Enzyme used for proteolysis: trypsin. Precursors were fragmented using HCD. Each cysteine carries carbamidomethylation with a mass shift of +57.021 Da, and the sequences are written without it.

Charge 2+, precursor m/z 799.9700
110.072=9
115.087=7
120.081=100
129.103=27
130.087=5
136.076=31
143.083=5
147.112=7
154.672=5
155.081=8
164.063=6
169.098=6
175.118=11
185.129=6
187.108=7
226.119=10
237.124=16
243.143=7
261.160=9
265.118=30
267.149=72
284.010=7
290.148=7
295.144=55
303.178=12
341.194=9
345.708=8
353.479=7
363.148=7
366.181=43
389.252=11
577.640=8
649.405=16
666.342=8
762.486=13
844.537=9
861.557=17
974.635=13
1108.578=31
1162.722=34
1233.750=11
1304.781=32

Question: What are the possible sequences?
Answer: FFAATSIVLFLNKK
Conf.: 0.99

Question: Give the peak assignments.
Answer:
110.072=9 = unassigned
115.087=7 = int AA-CO
120.081=100 = imm F
129.103=27 = y1-H2O
130.087=5 = y1-NH3
136.076=31 = unassigned
143.083=5 = int AA
147.112=7 = y1
154.672=5 = unassigned
155.081=8 = unassigned
164.063=6 = unassigned
169.098=6 = unassigned
175.118=11 = unassigned
185.129=6 = unassigned
187.108=7 = unassigned
226.119=10 = unassigned
237.124=16 = unassigned
243.143=7 = int NK
261.160=9 = int LF
265.118=30 = unassigned
267.149=72 = a2
284.010=7 = unassigned
290.148=7 = int FAA
295.144=55 = b2
303.178=12 = unassigned
341.194=9 = unassigned
345.708=8 = unassigned
353.479=7 = unassigned
363.148=7 = unassigned
366.181=43 = b3
389.252=11 = y3
577.640=8 = unassigned
649.405=16 = y5
666.342=8 = unassigned
762.486=13 = y6
844.537=9 = y7-NH3
861.557=17 = y7
974.635=13 = y8
1108.578=31 = unassigned
1162.722=34 = y10
1233.750=11 = y11
1304.781=32 = y12

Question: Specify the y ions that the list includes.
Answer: y1, y3, y5, y6, y7, y8, y10, y11 and y12.